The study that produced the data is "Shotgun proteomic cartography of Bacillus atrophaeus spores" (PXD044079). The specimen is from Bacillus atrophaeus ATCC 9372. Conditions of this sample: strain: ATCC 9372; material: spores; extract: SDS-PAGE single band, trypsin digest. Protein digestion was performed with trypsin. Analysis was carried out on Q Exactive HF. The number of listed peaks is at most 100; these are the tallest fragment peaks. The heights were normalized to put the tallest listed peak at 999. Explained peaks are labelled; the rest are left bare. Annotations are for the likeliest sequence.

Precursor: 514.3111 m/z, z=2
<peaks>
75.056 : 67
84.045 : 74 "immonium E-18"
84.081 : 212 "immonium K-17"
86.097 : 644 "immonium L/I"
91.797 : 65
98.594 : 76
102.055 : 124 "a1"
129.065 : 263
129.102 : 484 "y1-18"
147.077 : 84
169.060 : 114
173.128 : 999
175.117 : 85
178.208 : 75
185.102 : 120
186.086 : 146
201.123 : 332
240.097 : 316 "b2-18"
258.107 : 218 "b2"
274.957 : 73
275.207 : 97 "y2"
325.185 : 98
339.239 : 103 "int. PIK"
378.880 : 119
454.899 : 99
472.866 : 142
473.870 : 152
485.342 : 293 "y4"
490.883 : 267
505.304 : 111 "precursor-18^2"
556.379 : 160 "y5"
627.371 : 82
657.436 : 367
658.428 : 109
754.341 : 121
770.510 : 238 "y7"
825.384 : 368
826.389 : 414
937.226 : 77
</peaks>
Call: EQITAPIKK (0.99)
PTMs: none; Monoisotopic mass: 1026.6073 Da; Precursor error: +0.3 ppm; Bonds covered: 4 of 8; From protein: serine-type D-Ala-D-Ala carboxypeptidase (BATR1942_10020, A0ABM5LYH5); Neutral mass: 1026.608 Da; Order not shown by the fragments: E1-Q2, I3-T4, P6-I7